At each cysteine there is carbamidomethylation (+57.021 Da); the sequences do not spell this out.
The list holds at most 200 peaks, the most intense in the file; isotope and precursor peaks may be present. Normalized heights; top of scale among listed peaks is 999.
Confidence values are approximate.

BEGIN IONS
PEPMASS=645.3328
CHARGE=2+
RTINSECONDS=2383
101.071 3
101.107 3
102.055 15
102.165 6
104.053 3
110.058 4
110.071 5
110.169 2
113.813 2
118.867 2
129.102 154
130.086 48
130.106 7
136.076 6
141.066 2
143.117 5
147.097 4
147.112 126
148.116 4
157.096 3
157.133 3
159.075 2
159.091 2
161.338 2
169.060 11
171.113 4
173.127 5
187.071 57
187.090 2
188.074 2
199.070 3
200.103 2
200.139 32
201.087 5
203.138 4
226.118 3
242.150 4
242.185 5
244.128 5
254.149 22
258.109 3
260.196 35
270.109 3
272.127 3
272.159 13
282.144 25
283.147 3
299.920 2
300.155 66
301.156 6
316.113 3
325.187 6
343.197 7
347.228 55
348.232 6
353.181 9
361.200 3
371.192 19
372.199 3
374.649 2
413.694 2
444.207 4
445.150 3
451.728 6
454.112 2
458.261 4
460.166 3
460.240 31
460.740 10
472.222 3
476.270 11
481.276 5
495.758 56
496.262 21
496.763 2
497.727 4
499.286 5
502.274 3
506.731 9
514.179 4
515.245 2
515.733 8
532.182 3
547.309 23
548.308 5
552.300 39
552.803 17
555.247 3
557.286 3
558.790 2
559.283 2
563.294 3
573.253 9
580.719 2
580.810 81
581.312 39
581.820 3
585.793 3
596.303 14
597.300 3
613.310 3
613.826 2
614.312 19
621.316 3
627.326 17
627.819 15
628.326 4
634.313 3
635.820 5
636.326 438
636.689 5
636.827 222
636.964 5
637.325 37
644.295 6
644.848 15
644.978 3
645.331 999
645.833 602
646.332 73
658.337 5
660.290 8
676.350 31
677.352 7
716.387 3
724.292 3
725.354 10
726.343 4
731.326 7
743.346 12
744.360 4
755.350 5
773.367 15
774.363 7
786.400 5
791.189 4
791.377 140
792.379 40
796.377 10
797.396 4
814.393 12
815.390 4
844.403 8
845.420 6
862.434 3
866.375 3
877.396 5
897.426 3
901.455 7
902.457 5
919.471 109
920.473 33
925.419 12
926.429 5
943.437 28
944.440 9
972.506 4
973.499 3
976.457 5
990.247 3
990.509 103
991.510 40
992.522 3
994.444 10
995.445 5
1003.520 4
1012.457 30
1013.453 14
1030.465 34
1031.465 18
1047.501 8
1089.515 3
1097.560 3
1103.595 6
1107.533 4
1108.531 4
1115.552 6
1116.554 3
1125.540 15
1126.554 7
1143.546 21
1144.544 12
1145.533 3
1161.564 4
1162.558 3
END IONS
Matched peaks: 101.11 = immonium K, 102.06 = a1, 129.10 = y1-H2O, 130.09 = y1-NH3, 130.11 = y1-H2O isotope, 143.12 = internal GL-CO, 147.11 = y1, 148.12 = y1 isotope, 159.08 = a2, 169.06 = b2-H2O, 171.11 = internal GL, 187.07 = b2, 188.07 = b2 isotope, 200.14 = internal AK, 201.09 = internal EA, 242.15 = internal GLA, 242.19 = y2-H2O, 244.13 = internal KD, 260.20 = y2, 272.16 = a3, 282.14 = b3-H2O, 283.15 = b3-H2O isotope, 300.16 = b3, 301.16 = b3 isotope, 316.11 = internal DEA, 343.20 = a4, 347.23 = y3, 348.23 = y3 isotope, 353.18 = b4-H2O, 371.19 = b4, 372.20 = b4 isotope, 444.21 = internal AKDE, 451.73 = y8-NH3++, 458.26 = y4-H2O, 460.24 = y8++, 460.74 = y8++ isotope, 472.22 = b9++, 476.27 = y4, 481.28 = b5-H2O, 495.76 = y9++, 496.26 = y9++ isotope, 496.76 = y9++ 2nd isotope, 499.29 = b5, 506.73 = b10-H2O++, 515.73 = b10++, 547.31 = y5, 548.31 = y5 isotope, 552.30 = y10++, 552.80 = y10++ isotope, 580.81 = y11++, 581.31 = y11++ isotope, 596.30 = b6-H2O, 614.31 = b6, 636.33 = prec-H2O++, 636.83 = prec-H2O++ isotope, 637.33 = prec-H2O++ 2nd isotope, 645.33 = prec++, 645.83 = prec++ isotope, 646.33 = prec++ 2nd isotope, 658.34 = y6-H2O, 676.35 = y6, 677.35 = y6 isotope, 773.37 = y7-H2O, 786.40 = a8, 791.38 = y7, 792.38 = y7 isotope, 796.38 = b8-H2O, 814.39 = b8, 815.39 = b8 isotope, 901.46 = y8-H2O, 902.46 = y8-H2O isotope, 919.47 = y8, 920.47 = y8 isotope, 925.42 = b9-H2O, 926.43 = b9-H2O isotope, 943.44 = b9, 944.44 = b9 isotope, 972.51 = y9-H2O, 990.51 = y9, 991.51 = y9 isotope, 992.52 = y9 2nd isotope, 1012.46 = b10-H2O, 1013.45 = b10-H2O isotope, 1030.47 = b10, 1031.47 = b10 isotope, 1103.60 = y10, 1115.55 = a11, 1116.55 = a11 isotope, 1125.54 = b11-H2O, 1143.55 = b11, 1144.54 = b11 isotope
Best candidate: EGLAKDEAESLK
Confidence: 99%
Formula: C54H92N14O22
Calculated monoisotopic mass: 1288.6511 Da
Explained intensity: 91%
Bond coverage: 11 of 11
Neutral mass: 1288.651 Da

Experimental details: Digestion was done with trypsin. Which instrument and fragmentation? Orbitrap Exploris 480 and HCD.